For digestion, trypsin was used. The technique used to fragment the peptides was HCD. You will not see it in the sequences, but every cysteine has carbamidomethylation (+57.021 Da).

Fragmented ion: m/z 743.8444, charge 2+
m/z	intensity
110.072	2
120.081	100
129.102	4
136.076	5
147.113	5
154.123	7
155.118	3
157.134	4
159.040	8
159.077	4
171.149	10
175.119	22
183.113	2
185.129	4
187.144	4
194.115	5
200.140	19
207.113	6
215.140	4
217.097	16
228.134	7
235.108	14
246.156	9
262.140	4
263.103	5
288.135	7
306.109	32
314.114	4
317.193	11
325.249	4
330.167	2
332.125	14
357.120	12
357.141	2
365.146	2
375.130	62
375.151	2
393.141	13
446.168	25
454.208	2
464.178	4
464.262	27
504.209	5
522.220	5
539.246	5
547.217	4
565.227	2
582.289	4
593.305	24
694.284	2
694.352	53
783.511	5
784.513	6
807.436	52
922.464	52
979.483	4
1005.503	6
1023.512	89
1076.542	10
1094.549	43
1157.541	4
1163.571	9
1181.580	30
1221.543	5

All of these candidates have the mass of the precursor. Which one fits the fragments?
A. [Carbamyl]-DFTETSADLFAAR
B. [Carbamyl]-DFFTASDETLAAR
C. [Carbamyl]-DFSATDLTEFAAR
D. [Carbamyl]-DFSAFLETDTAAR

(C)
b and y ions matched to peaks: 7 for A, 6 for B, 16 for C and 10 for D.

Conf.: 85%
Explained peaks: imm. F at 120.081, b1 at 159.040, internal-SA at 159.077, y1 at 175.119, internal-LT-CO at 187.144, internal-FS-CO at 207.113, internal-LT at 215.140, internal-FS-H2O at 217.097, internal-FS at 235.108, y2 at 246.156, b2 at 306.109, y3 at 317.193, internal-TDL at 330.167, a3 at 365.146, b3-H2O at 375.130, internal-SATD at 375.151, b3 at 393.141, b4-H2O at 446.168, b4 at 464.178, y4 at 464.262, b5-H2O at 547.217, b5 at 565.227, y11-H2O^2+ at 582.289, y5 at 593.305, y6 at 694.352, y7 at 807.436, y8 at 922.464, y9-H2O at 1005.503, y9 at 1023.512, y10-H2O at 1076.542, y10 at 1094.549, y11-H2O at 1163.571, y11 at 1181.580